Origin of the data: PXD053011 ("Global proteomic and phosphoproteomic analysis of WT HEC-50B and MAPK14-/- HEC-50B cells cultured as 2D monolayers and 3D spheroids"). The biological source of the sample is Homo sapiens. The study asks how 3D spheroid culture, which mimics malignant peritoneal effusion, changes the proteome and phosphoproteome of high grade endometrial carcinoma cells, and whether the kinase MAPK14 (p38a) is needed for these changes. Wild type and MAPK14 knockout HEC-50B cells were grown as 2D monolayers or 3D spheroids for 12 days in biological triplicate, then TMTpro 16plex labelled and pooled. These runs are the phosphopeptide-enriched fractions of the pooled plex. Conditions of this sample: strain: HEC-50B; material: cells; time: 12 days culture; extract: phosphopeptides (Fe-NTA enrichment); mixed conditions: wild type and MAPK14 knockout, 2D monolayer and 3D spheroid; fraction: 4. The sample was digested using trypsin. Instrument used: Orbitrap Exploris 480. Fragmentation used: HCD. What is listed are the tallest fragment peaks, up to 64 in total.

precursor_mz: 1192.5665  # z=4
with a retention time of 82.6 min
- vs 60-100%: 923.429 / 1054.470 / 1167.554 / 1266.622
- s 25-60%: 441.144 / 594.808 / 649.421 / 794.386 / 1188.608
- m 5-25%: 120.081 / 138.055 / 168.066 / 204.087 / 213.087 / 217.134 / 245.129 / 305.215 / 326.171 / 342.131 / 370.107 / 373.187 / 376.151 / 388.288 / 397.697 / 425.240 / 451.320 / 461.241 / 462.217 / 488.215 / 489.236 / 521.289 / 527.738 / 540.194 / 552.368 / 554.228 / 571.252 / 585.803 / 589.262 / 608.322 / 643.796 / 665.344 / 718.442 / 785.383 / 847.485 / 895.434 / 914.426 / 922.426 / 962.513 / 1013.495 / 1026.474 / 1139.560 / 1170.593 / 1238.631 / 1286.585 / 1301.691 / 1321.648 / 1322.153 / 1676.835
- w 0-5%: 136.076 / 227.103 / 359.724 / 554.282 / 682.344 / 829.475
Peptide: [TMTpro]-SESGEEMLVPFQDTPVEVEQNTELPDYLPEDES[Phospho]PTK[TMTpro]
Assignment confidence: 0.90
Other possibilities: none found
Mods: a TMTpro tag on the N-terminus, phosphorylation on S33 and a TMTpro tag on K36
Formula: C192[13C]14H319N42[15N]4O78PS
Error: +3.1 ppm
Bond coverage: 12 of 35
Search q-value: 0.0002
Protein's organism: Homo sapiens
Neutral mass: 4766.237 Da
What each peak is:
923.429 → b6
1054.470 → b7
1266.622 → b9
1167.554 → b8
1188.608 → y8-H3PO4
649.421 → y3
594.808 → y8-H3PO4++
794.386 → b5
376.151 → internal PDY
1286.585 → y8
451.320 → y1
213.087 → internal PD
643.796 → y8++
589.262 → internal PFQDT
488.215 → internal PFQD
847.485 → y5-H3PO4
373.187 → internal PFQ
665.344 → b4
1026.474 → a7
718.442 → y4-H3PO4
608.322 → b3
326.171 → internal PVE
521.289 → b2
1139.560 → a8
1676.835 → y12-H3PO4
962.513 → y6-H3PO4
489.236 → internal LPDY
305.215 → intact tag
217.134 → internal PF-CO
342.131 → internal PED
245.129 → internal PF
120.081 → imm F
552.368 → y2
1301.691 → y9-H3PO4
895.434 → a6
1238.631 → a9
425.240 → internal PVEV
554.282 → internal PVEVE
136.076 → imm Y
227.103 → internal PE
359.724 → y4-H3PO4++
682.344 → internal PVEVEQ